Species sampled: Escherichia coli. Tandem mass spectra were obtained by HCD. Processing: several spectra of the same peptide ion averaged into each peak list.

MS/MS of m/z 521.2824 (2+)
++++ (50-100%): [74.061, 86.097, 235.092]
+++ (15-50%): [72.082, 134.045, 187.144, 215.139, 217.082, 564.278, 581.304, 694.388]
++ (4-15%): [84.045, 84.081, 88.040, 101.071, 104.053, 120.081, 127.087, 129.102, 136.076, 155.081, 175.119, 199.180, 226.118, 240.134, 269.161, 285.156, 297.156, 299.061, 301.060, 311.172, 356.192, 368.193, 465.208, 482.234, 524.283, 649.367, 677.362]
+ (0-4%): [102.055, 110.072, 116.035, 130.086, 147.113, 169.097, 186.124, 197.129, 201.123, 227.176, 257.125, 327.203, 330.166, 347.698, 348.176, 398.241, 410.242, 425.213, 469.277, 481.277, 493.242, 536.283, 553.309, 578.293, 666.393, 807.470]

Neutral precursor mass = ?
1040.550 Da, the result of (m/z minus 1.00728) times 2.

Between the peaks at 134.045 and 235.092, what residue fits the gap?
Taking the difference yields 101.047, in agreement with threonine (T), residue mass 101.048.

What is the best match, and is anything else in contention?
GPAAANVIITD (high)

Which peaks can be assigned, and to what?
72.08	immonium V
74.06	immonium T
86.10	immonium L/I
88.04	immonium D
116.04	y1-H2O
127.09	a2
134.05	y1
155.08	b2
169.10	internal PA
187.14	internal IT-CO
197.13	internal IT-H2O
199.18	internal II-CO
215.14	internal IT
217.08	y2-H2O
226.12	b3
227.18	internal II
235.09	y2
240.13	internal PAA
257.13	internal AAN
269.16	a4
285.16	internal ANV
297.16	b4
311.17	internal PAAA
327.20	internal NVI
330.17	y3-H2O
348.18	y3
356.19	internal AANV
368.19	b5
398.24	internal ANVI
425.21	internal PAAAN
465.21	b6-NH3
482.23	b6
524.28	internal PAAANV
553.31	a7
564.28	b7-NH3
581.30	b7
666.39	a8
677.36	b8-NH3
694.39	b8
807.47	b9